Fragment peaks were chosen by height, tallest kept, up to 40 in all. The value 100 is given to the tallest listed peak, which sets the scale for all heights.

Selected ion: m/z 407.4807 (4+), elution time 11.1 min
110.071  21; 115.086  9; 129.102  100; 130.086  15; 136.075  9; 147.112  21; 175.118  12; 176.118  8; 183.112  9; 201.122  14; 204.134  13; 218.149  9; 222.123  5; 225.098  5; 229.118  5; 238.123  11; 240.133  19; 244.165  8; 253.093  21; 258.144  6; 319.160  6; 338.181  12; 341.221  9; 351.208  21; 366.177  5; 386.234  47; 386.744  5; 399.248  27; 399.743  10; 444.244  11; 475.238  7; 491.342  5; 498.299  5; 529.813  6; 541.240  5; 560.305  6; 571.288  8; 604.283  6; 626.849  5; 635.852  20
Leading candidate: VEKPDTKEKKPEAK [probable, 90%]
Molecular formula: C71H123N19O24
Precursor error: -3.2 ppm
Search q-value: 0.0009
Source protein: Large ribosomal subunit protein eL6 (RPL6, Q02878)
Observed mass: 1625.894 Da
Order taken from the database: V1-E2, P4-D5, T6-K10, P11-E12
Explained peaks: 129.102 y1-H2O, 147.112 y1, 635.852 y11++, 130.086 y1-NH3, 201.122 a2, 444.244 y4, 218.149 y2, 529.813 y9++, 626.849 y11-H2O++, 229.118 b2

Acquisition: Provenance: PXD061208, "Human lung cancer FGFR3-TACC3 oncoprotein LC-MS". This one is from Homo sapiens. Experimental condition: strain: A549; material: cell lysate immunoprecipitate; genotype: FGFR3 overexpression; extract: anti-FLAG immunoprecipitation. Proteins were digested with trypsin. Spectra from Orbitrap Exploris 480, fragmentation method HCD.